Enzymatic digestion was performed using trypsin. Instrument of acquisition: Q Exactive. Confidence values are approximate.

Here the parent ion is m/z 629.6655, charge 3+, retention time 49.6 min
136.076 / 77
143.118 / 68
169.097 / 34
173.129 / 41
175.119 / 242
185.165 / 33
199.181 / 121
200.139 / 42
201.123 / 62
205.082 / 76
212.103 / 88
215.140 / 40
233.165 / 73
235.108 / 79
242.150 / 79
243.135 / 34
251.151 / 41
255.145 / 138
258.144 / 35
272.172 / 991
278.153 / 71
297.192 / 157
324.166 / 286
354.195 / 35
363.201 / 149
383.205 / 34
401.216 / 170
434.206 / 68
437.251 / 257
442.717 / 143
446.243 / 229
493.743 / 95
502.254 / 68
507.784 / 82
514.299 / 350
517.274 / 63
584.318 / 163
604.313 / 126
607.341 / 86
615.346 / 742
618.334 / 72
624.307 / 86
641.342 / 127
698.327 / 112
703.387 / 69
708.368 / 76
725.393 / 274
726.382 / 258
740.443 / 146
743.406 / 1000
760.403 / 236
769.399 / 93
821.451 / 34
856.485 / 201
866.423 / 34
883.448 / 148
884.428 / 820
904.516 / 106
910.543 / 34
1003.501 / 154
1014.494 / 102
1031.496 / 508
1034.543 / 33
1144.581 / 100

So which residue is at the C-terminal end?
The residue is arginine (R).

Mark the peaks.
[(169.097, "b2-H2O"), (175.119, "y1"), (215.140, "internal TL"), (242.150, "internal IQ"), (243.135, "internal LE"), (251.151, "internal HL"), (255.145, "y2-NH3"), (272.172, "y2"), (324.166, "b3"), (363.201, "y6-H2O 2+"), (383.205, "y3-H2O"), (401.216, "y3"), (434.206, "b8-NH3 2+"), (437.251, "b4"), (442.717, "b8 2+"), (446.243, "internal LFGQ"), (514.299, "y4"), (584.318, "b5"), (615.346, "y5"), (641.342, "b6"), (725.393, "y6-H2O"), (726.382, "y6-NH3"), (743.406, "y6"), (769.399, "b7"), (856.485, "y7"), (866.423, "b8-H2O"), (884.428, "b8"), (1003.501, "a9"), (1031.496, "b9"), (1144.581, "b10")]

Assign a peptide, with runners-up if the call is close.
SVHLFGQDFIQTLEPR (firm, 99%)